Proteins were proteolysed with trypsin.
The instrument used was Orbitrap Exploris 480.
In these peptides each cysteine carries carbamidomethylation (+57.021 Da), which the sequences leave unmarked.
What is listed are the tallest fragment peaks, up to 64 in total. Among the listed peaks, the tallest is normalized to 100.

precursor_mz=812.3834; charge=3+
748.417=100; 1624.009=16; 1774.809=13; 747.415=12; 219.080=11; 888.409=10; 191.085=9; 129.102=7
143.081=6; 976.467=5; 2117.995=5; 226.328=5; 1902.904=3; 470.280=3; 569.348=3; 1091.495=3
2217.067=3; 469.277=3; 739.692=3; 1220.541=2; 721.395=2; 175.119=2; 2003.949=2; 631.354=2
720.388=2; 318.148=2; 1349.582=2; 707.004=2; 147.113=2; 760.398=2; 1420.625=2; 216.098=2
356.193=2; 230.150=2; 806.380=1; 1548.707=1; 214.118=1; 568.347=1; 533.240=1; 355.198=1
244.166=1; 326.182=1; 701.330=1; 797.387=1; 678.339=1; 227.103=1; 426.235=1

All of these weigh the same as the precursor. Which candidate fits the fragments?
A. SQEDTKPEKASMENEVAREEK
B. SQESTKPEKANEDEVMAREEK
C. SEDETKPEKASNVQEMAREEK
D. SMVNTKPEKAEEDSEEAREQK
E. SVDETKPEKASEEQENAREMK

The answer is D. Matched b and y ions by option: 2 for A, 8 for B, 1 for C, 17 for D and 2 for E.

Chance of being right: 99%
Fragment assignments: 129.102 y_1-H2O | 147.113 y_1 | 191.085 a_2 | 219.080 b_2 | 318.148 b_3 | 355.198 int(KPE) | 426.235 int(PEKA) | 533.240 b_5 | 631.354 y_5 | 739.692 y_19³⁺ | 760.398 y_6 | 806.380 p-H2O³⁺ | 976.467 y_8 | 1091.495 y_9 | 1220.541 y_10 | 1349.582 y_11 | 1420.625 y_12 | 1548.707 y_13 | 1774.809 y_15 | 1902.904 y_16 | 2003.949 y_17 | 2117.995 y_18 | 2217.067 y_19